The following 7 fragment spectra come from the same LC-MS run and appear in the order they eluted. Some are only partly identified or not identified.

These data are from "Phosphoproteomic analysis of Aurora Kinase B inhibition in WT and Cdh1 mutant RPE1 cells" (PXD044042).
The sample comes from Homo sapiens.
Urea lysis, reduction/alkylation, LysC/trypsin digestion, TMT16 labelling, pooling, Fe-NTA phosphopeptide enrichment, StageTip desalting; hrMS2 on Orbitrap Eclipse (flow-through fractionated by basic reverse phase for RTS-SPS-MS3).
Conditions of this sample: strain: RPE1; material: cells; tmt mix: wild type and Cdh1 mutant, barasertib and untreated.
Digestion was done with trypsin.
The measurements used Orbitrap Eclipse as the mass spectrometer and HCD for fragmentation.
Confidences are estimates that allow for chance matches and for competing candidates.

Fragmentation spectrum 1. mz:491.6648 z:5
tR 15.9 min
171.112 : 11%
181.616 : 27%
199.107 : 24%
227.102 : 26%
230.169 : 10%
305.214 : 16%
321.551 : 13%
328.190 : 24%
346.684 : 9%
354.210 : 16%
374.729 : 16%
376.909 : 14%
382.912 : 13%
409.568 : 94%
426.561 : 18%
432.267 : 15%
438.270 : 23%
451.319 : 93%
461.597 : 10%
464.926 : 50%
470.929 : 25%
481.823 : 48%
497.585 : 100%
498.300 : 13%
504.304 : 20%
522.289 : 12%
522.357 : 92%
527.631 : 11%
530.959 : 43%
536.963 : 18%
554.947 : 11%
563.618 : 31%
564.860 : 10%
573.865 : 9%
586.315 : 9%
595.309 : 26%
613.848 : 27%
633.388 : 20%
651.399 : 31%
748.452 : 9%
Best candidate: [TMTpro]-K[TMTpro]RS[Phospho]PSPS[Phospho]PTPEAK[TMTpro] (prob. 0.45); alternatively [TMTpro]-K[TMTpro]RS[Phospho]PS[Phospho]PSPTPEAK[TMTpro] (prob. 0.35); alternatively [TMTpro]-K[TMTpro]RS[Phospho]PSPSPT[Phospho]PEAK[TMTpro] (prob. 0.15)
The peaks do not settle the modification site.
Protein: SWI/SNF complex subunit SMARCC2 (SMARCC2, Q8TAQ2) | Species: Homo sapiens | Neutral mass: 2453.288 Da
Interpreted peaks under the best match: y1 (451.319), y2 (522.357), y3 (651.399), y4 (748.452), y4++ (374.729), b3+++ (354.210), y3-H2O (633.388), b3-H3PO4++ (481.823), b5-H3PO4++ (573.865), b5-H2O++ (613.848), cleaved tag (305.214)

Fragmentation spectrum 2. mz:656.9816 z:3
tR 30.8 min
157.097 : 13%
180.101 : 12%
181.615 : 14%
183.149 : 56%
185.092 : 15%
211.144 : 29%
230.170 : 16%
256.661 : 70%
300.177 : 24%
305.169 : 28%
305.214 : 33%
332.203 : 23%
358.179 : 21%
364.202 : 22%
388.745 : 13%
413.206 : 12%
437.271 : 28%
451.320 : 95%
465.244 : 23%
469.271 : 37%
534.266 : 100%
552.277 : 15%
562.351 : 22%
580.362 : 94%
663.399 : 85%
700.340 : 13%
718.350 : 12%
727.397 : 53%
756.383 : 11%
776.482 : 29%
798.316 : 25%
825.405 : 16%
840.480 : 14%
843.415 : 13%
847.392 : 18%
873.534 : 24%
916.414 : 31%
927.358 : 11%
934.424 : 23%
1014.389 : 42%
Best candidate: [TMTpro]-C[Carbamidomethyl]S[Phospho]PSESPLM[Oxidation]EK[TMTpro] (prob. 0.85); alternatively [TMTpro]-C[Carbamidomethyl]SPS[Phospho]ESPLM[Oxidation]EK[TMTpro] (prob. 0.10)
The peaks do not settle the modification site.
Modifications: a TMTpro tag on the N-terminus, carbamidomethylation on C1, phosphorylation on S2, oxidation on M9 and a TMTpro tag on K11 | Protein: Sodium-dependent phosphate transporter 1 (SLC20A1, Q8WUM9) | Species: Homo sapiens | Neutral mass: 1967.923 Da
Interpreted peaks under the best match: y1 (451.320), y2 (580.362), y3 (727.397), y3++ (364.202), y4 (840.480), y5++ (469.271), b1 (465.244), y2-H2O (562.351), y3-CH4SO (663.399), y3-CH4SO++ (332.203), y4-CH4SO (776.482), y5-CH4SO (873.534), y5-CH4SO++ (437.271), b2-H3PO4 (534.266), b4-H3PO4 (718.350), b4-H2O (798.316), b5-H3PO4 (847.392), b5-H2O (927.358), b6-H3PO4 (934.424), b6-H2O (1014.389), internal PS-CO (157.097), internal PL-CO (183.149), internal PS (185.092), internal PL (211.144), internal PLM[Oxidation] (358.179), cleaved tag (305.214)

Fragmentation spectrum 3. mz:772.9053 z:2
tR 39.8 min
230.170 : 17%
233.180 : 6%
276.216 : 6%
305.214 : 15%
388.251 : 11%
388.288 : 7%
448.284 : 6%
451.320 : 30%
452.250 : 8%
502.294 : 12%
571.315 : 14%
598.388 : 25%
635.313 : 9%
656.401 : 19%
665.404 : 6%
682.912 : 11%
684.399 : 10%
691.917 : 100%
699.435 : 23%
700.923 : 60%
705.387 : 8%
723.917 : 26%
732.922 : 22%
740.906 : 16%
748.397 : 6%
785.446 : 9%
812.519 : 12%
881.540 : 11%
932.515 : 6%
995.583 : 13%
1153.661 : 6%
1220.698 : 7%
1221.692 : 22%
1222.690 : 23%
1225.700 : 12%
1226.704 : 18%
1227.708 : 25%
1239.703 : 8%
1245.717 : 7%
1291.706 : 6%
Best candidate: [TMTpro]-M[Oxidation]NS[Phospho]LTFK[TMTpro] (prob. 0.99)
Modifications: a TMTpro tag on the N-terminus, oxidation on M1, phosphorylation on S3 and a TMTpro tag on K7 | Protein: Dedicator of cytokinesis protein 7 (DOCK7, Q96N67) | Species: Homo sapiens | Neutral mass: 1543.796 Da
Interpreted peaks: y1 (451.320), y2 (598.388), y3 (699.435), y4 (812.519), b1 (452.250), y5-H3PO4 (881.540), y6-H3PO4 (995.583), b2-CH4SO (502.294), b3-H3PO4 (635.313), b4-H3PO4 (748.397), prec-H3PO4++ (723.917), prec-CH4SO++ (740.906), cleaved tag (305.214)

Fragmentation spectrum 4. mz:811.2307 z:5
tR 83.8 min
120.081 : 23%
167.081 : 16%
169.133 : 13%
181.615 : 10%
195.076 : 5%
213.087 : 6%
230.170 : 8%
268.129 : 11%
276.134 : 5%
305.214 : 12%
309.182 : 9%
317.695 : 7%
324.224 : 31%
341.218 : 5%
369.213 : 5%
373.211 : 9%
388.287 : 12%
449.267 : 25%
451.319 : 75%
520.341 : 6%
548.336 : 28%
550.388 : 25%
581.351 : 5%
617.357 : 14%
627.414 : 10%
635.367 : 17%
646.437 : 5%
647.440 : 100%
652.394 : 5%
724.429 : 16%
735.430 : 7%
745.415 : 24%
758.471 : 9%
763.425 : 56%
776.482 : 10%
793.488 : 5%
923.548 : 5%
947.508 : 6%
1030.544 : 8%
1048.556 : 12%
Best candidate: [TMTpro]-GSVSQPSTPS[Phospho]PPK[TMTpro]PTGIFQTSANSSFEPVK[TMTpro] (prob. 0.45); alternatively [TMTpro]-GSVSQPSTPSPPK[TMTpro]PTGIFQTS[Phospho]ANSSFEPVK[TMTpro] (prob. 0.10); alternatively [TMTpro]-GSVSQPSTPSPPK[TMTpro]PTGIFQTSANS[Phospho]SFEPVK[TMTpro] (prob. 0.10); alternatively [TMTpro]-GSVSQPSTPSPPK[TMTpro]PTGIFQTSANSS[Phospho]FEPVK[TMTpro] (prob. 0.10)
The peaks do not settle the modification site.
Neutral mass: 4051.117 Da
Interpreted peaks under the best match: y1 (451.319), y2 (550.388), y3 (647.440), y3++ (324.224), y4 (776.482), y5 (923.548), b2 (449.267), b3 (548.336), b4 (635.367), b5 (763.425), b7 (947.508), b8 (1048.556), y4-H2O (758.471), b4-H2O (617.357), b5-H2O (745.415), b8-H2O (1030.544), a3 (520.341), a5 (735.430), internal FQ (276.134), internal PTGI (369.213), internal PPK[TMTpro] (627.414), imm. F (120.081), cleaved tag (305.214)

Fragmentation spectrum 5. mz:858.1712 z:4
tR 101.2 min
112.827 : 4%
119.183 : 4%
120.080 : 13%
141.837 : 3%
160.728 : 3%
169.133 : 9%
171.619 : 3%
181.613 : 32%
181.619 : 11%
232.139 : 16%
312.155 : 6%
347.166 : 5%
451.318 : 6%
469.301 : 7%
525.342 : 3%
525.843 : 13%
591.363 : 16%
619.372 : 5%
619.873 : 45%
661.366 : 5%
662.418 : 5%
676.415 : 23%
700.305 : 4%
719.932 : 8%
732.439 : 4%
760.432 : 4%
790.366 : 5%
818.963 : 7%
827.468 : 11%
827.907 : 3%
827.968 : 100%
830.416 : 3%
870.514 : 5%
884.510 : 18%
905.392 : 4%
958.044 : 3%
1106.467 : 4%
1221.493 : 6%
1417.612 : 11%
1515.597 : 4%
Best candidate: [TMTpro]-K[TMTpro]AELMGISTDIFPVDNSDTS[Phospho]SSVDGR (prob. 0.30); alternatively [TMTpro]-K[TMTpro]AELMGISTDIFPVDNSDTSS[Phospho]SVDGR (prob. 0.25); alternatively [TMTpro]-K[TMTpro]AELMGISTDIFPVDNSDT[Phospho]SSSVDGR (prob. 0.20); alternatively [TMTpro]-K[TMTpro]AELMGISTDIFPVDNSDTSSS[Phospho]VDGR (prob. 0.20)
The peaks do not settle the modification site.
Protein: PHD finger protein 14 (PHF14, O94880) | Species: Homo sapiens | Neutral mass: 3428.656 Da
Interpreted peaks under the best match: y2 (232.139), y3 (347.166), y14 (1515.597), b3++ (469.301), b4++ (525.843), b5++ (591.363), b6++ (619.873), b7++ (676.415), b8++ (719.932), b10++ (827.968), b11++ (884.510), b12++ (958.044), y8-H3PO4 (790.366), y9-H3PO4 (905.392), y11-H3PO4 (1106.467), y12-H3PO4 (1221.493), y14-H3PO4 (1417.612), b10-H2O++ (818.963), internal PVD (312.155), imm. F (120.080)

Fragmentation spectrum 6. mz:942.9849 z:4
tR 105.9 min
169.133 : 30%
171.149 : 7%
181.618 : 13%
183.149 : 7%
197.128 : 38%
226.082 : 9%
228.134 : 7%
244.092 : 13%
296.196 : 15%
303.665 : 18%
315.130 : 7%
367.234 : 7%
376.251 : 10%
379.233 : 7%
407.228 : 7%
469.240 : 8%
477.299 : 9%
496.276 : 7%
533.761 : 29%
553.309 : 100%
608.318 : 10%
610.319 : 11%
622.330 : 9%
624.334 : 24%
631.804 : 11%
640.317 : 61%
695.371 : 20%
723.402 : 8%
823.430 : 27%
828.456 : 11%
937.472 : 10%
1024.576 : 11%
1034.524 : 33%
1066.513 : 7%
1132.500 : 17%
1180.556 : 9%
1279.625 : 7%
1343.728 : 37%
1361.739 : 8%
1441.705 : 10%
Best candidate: [TMTpro]-ATM[Oxidation]AQNENVVVQPVVAENIPVIPLSDS[Phospho]PPPSR (prob. 0.85)
Modifications: a TMTpro tag on the N-terminus, oxidation on M3 and phosphorylation on S27 | Protein: NK-tumor recognition protein (NKTR, P30414) | Species: Homo sapiens | Neutral mass: 3767.910 Da
Interpreted peaks: y5 (553.309), y10 (1132.500), y13 (1441.705), b1 (376.251), b2 (477.299), b3 (624.334), b4 (695.371), b5 (823.430), b6 (937.472), b7 (1066.513), b8 (1180.556), b9 (1279.625), y6-H3PO4 (622.330), y9-H3PO4++ (469.240), y10-H3PO4 (1034.524), y13-H3PO4 (1343.728), internal PV-CO (169.133), internal PV (197.128), internal NE-H2O (226.082), internal VQ (228.134), internal NE (244.092), internal PVV (296.196), internal AEN (315.130), internal PVVA (367.234), internal PVVAE (496.276), internal PVVAEN (610.319)

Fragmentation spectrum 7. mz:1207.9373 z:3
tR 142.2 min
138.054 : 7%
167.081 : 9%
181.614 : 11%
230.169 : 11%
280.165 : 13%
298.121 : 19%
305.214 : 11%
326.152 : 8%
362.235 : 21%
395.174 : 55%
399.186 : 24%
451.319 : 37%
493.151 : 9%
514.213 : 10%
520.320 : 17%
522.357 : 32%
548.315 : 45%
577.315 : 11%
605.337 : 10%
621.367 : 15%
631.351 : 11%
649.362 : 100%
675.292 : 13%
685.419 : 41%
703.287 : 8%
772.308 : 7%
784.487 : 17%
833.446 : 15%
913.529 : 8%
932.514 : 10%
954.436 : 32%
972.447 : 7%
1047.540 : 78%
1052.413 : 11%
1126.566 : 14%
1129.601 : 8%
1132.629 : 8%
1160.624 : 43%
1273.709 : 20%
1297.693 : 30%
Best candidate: [TMTpro]-GWTPSVDLLPPMS[Phospho]PLSFDPASEEVYAK[TMTpro] (prob. 0.80); alternatively [TMTpro]-GWTPSVDLLPPMSPLS[Phospho]FDPASEEVYAK[TMTpro] (prob. 0.20)
The peaks do not settle the modification site.
Protein: HAUS augmin-like complex subunit 6 (HAUS6, Q7Z4H7) | Species: Homo sapiens | Neutral mass: 3620.790 Da
Interpreted peaks under the best match: y1 (451.319), y2 (522.357), y3 (685.419), y4 (784.487), y5 (913.529), y7 (1129.601), y9 (1297.693), b1 (362.235), b2 (548.315), b3 (649.362), b5 (833.446), b6 (932.514), b7 (1047.540), b8 (1160.624), b9 (1273.709), b3-H2O (631.351), a2 (520.320), a3 (621.367), a8 (1132.629), internal PPM (326.152), internal PSVD (399.186), internal PPMS[Phospho] (493.151), internal PASEE (514.213), internal PPMS[Phospho]PL (703.287), cleaved tag (305.214)